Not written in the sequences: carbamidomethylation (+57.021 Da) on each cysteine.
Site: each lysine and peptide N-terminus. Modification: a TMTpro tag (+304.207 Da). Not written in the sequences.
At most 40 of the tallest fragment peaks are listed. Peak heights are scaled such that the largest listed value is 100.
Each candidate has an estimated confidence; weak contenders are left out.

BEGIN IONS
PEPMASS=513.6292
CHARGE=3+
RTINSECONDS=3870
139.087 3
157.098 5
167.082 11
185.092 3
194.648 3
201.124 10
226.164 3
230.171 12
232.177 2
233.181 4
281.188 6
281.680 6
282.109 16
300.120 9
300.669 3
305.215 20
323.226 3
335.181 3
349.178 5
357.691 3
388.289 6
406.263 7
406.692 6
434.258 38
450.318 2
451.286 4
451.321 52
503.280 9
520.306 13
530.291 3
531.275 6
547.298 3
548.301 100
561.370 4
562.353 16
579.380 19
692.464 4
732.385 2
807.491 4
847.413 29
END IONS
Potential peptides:
- ENPSDLQK (confidence 0.99)
Modifications: only the fixed ones
Molecular formula: C54[13C]14H113N13[15N]4O22
Calculated monoisotopic mass: 1537.8597 Da
Explained intensity: 81%
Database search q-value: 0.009
Observed mass: 1537.866 Da
Matched peaks:
157.10,internal-PS-CO
167.08,internal-PS-H2O
185.09,internal-PS
226.16,y1(2+)
281.68,y2-NH3(2+)
282.11,internal-PSD-H2O
300.12,internal-PSD
305.22,cleaved tag
406.26,a1
434.26,b1
451.32,y1
520.31,a2
530.29,b2-H2O
531.28,b2-NH3
548.30,b2
561.37,y2-H2O
562.35,y2-NH3
579.38,y2
692.46,y3
732.39,b4
807.49,y4
847.41,b5

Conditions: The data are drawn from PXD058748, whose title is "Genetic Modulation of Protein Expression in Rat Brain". The sample derives from Rattus norvegicus. Sample details: material: whole brain. The digestion used trypsin. Fragmentation by HCD; spectra measured on Orbitrap Fusion.